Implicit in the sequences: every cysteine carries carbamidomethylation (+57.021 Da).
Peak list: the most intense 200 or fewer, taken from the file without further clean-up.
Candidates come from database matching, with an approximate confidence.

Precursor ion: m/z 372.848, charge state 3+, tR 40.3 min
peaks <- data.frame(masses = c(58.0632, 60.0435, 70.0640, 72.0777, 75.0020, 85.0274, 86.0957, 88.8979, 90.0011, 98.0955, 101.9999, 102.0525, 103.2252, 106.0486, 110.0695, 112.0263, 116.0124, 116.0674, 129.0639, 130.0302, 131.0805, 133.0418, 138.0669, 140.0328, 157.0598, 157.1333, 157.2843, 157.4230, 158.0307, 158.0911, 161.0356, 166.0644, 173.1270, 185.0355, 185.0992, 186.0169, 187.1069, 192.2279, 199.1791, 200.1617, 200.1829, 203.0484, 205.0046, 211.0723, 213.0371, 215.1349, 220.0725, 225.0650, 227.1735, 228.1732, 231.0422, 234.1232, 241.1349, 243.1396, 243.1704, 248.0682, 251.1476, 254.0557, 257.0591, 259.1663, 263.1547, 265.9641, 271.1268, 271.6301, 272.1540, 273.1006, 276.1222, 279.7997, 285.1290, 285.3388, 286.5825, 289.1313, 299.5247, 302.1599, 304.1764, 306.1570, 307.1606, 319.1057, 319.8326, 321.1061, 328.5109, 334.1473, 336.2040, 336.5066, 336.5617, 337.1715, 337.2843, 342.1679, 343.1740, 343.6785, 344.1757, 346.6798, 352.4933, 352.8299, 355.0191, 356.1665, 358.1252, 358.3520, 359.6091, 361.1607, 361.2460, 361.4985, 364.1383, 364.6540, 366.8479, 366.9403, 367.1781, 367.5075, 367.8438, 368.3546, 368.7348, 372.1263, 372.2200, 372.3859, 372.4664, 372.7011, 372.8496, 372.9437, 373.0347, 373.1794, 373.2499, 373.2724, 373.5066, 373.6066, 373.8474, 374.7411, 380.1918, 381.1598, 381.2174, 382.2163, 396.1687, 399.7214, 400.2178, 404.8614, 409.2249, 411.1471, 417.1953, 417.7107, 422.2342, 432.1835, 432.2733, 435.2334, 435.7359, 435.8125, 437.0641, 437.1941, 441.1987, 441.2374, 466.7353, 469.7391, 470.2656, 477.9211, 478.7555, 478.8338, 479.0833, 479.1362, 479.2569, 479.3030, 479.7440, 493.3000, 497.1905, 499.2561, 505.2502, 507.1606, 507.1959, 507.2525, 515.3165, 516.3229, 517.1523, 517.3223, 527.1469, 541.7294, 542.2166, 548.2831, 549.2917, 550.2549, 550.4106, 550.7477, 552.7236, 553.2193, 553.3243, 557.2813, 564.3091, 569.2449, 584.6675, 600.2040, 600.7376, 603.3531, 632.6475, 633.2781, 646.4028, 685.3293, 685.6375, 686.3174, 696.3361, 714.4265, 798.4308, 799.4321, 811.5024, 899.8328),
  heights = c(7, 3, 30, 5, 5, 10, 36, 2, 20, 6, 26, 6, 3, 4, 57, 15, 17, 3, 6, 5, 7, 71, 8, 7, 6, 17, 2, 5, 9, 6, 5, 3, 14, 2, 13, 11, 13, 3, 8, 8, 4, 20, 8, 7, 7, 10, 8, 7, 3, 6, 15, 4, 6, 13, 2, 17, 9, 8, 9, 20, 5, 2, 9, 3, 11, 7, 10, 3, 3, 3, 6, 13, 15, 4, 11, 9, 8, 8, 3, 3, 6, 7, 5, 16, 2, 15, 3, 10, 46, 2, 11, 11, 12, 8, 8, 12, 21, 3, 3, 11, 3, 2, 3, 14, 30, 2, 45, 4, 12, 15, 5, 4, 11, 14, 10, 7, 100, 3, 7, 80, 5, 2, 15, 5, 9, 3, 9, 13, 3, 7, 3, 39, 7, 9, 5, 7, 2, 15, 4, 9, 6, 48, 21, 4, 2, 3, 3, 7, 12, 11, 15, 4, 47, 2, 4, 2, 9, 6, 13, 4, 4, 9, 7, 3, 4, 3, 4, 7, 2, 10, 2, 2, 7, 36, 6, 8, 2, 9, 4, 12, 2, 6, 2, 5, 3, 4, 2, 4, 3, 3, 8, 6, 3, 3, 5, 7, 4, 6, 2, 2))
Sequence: CSALHLEMR
Confidence: very high
Share of listed intensity explained: 24%; Measured neutral mass: 1115.522 Da; Peptide ends: one end was not made by the enzyme; Residues whose order the peaks leave open: L6-E7, M8-R9
Annotation:
ion	m/z
a1	133.0418
imm(H)	110.0695
y7^2+	435.2334
y8^2+	478.7555
y5^2+	343.1740
imm(L/I)	86.0957
y4	548.2831
y7^2+ M+1	435.7359
b2	248.0682
y2-NH3	289.1313
y8-H2O^2+	469.7391
b5-H2O^2+	276.1222
y2	306.1570
int. HLE	380.1918
b4	432.1835
b3	319.1057
a2	220.0725
y4 M+1	549.2917
y1-NH3	158.0911
b5	569.2449
y6	798.4308
imm(S)	60.0435
b5^2+	285.1290
y5^2+ M+1	343.6785

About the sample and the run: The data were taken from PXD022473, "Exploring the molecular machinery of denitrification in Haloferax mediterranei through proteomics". The biological material was derived from Haloferax mediterranei ATCC 33500. Experimental condition: strain: R-4 (ATCC 33500); material: membrane fraction (detergent micelles); genotype: wild type; treatment: anaerobic with 50 mM nitrate (denitrifying); time: 6 days anaerobic incubation; medium: 20% salt water with 0.5% yeast extract; extract: Triton X-100 solubilised membrane proteins; method: reversed-phase peptide LC, positive ESI QTOF, Auto MS/MS. The peptides come from proteins digested with trypsin. Precursor fragmentation: CID.